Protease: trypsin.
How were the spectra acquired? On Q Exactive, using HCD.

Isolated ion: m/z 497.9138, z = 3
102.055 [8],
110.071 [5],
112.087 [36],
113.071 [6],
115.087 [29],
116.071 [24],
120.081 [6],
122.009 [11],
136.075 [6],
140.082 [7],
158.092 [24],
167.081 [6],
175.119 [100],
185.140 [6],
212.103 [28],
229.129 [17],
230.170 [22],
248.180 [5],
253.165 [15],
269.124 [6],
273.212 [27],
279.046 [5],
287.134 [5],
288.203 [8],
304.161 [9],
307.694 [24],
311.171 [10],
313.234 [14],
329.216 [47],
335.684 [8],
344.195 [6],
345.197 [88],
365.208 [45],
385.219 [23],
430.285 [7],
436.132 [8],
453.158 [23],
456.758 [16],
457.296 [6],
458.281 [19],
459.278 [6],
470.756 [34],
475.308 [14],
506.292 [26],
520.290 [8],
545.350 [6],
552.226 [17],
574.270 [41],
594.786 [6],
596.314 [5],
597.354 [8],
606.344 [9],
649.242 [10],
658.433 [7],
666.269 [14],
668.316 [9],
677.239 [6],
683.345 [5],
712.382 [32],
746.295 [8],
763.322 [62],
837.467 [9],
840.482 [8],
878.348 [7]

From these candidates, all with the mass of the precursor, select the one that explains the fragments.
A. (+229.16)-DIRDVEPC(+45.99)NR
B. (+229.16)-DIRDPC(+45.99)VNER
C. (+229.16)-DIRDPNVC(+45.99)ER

(+229.16)-DIRDPNVC(+45.99)ER, option C.

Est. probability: 99%
Ions assigned: 102.055 (immonium E), 112.087 (immonium R-NH3), 158.092 (y1-NH3), 175.119 (y1), 212.103 (PN internal), 230.170 (cleaved tag), 279.046 (C(+45.99)E internal), 287.134 (y2-NH3), 304.161 (y2), 307.694 (b3++), 311.171 (PNV internal), 345.197 (b1), 365.208 (b4++), 385.219 (IRD internal), 430.285 (a2), 436.132 (y3-NH3), 453.158 (y3), 458.281 (b2), 470.756 (b6++), 520.290 (b7++), 552.226 (y4), 574.270 (y9++), 594.786 (b8++), 597.354 (b3-NH3), 649.242 (y5-NH3), 666.269 (y5), 712.382 (b4-NH3), 746.295 (y6-NH3), 763.322 (y6), 878.348 (y7)